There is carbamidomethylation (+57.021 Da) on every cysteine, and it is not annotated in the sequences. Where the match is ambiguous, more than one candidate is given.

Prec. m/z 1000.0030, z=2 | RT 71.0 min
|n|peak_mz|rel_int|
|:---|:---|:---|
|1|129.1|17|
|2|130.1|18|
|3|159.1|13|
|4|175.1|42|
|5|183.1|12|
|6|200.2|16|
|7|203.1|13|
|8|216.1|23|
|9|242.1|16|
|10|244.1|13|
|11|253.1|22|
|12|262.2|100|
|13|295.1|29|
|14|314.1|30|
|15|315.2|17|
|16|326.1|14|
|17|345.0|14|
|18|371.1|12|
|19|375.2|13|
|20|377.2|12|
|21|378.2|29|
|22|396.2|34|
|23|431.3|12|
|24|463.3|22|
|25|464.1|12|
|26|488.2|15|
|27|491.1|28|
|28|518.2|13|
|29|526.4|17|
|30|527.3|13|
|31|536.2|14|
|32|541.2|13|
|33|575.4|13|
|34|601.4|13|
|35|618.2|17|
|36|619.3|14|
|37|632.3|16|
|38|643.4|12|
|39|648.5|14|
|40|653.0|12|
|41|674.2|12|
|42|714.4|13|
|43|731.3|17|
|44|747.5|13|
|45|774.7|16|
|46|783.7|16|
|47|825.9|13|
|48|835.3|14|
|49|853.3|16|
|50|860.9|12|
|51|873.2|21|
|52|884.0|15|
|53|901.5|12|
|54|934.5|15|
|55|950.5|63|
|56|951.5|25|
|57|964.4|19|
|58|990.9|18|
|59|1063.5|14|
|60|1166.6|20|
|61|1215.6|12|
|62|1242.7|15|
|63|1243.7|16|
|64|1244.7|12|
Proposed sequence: M[+15.9949]M[+15.9949]TIPTTLQPPLPDAQGR, highly likely
Formula: C85H143N23O28S2
Calculated mass: 1997.9914 Da
Error: +0.0 ppm
Bond coverage: 7 of 17
Taxon: Mycolicibacterium smegmatis
Neutral mass: 1997.991 Da
Residues the ladder does not order: I4-Q9, P13-D14, A15-G17
Annotated peaks: {"175.1": "y1", "295.1": "b2", "378.2": "b3-H2O", "396.2": "b3", "431.3": "y4", "491.1": "b4-H2O", "643.4": "y6", "853.3": "y8 or y16++", "950.5": "y9", "951.5": "y9 isotope", "1243.7": "b11", "1244.7": "b11 isotope"}

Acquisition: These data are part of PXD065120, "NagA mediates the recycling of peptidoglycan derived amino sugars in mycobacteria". Species sampled: Mycolicibacterium smegmatis. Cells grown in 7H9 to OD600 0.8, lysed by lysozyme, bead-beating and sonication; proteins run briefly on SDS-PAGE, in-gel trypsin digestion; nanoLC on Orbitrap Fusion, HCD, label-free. Sample conditions: material: whole cells; medium: Middlebrook 7H9; time: mid-exponential phase (OD600 0.8); genotype: nagA deletion mutant. The enzyme used for digestion was trypsin. Instrument for these spectra: Orbitrap Fusion. Low-resolution MS/MS; allow 0.5 m/z on fragment masses.